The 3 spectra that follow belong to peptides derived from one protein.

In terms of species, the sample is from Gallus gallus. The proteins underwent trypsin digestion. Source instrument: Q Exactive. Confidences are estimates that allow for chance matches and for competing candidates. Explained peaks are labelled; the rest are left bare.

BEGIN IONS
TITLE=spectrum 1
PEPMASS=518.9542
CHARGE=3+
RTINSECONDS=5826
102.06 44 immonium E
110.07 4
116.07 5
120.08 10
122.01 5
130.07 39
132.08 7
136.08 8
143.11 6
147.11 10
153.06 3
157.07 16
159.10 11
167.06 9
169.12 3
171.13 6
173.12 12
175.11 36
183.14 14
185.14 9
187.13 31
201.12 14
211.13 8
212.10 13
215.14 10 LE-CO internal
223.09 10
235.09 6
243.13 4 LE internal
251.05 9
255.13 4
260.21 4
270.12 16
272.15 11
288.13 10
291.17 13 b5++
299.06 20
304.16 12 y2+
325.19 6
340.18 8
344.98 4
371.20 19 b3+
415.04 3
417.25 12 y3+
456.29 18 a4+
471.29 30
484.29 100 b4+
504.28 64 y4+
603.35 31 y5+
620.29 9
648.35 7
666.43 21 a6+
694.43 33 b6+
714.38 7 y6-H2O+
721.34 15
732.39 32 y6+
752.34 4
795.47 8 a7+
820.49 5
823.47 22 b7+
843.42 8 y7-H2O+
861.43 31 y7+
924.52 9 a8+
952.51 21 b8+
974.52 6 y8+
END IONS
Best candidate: RDVLPLEEVSIER, secure

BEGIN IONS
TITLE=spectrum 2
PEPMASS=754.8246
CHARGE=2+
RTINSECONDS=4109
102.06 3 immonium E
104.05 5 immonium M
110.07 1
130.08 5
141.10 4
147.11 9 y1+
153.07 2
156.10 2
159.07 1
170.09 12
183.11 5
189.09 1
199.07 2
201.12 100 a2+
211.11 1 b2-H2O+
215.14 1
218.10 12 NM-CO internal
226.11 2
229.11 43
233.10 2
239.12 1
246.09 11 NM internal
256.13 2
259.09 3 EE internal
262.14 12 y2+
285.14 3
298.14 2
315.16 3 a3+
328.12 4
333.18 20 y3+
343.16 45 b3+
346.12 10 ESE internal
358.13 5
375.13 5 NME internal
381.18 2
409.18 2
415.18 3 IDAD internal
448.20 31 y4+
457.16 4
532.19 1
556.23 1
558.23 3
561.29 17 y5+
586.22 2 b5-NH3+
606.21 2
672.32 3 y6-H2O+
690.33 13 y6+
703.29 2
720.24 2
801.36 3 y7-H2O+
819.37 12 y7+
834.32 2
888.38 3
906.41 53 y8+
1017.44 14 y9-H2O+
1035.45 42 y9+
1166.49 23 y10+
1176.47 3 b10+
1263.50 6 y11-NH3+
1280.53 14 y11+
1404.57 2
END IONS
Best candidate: DLNMESEEIDADK, secure

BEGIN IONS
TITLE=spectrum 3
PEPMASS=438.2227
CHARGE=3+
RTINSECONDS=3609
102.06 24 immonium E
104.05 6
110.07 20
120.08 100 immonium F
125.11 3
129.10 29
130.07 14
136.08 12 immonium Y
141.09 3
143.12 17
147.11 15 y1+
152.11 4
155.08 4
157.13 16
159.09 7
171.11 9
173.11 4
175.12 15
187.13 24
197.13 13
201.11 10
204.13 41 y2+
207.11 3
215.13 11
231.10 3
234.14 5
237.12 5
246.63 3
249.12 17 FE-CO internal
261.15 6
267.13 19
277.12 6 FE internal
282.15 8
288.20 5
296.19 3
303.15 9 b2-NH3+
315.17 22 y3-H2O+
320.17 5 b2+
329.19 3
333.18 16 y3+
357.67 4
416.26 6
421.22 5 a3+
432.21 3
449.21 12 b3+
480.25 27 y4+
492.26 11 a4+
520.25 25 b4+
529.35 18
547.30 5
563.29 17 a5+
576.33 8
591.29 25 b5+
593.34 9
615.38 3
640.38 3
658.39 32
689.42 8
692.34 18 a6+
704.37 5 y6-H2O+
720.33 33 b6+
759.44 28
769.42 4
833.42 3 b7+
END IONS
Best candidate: YREAAELFEGK, secure

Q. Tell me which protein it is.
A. Endoplasmic reticulum protein 27 (LOC107048995, A0A8V0YG28).

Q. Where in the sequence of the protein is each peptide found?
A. DLNMESEEIDADK (127-139), YREAAELFEGK (190-200), RDVLPLEEVSIER (240-252).

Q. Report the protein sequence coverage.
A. 37 of 280 residues (13%).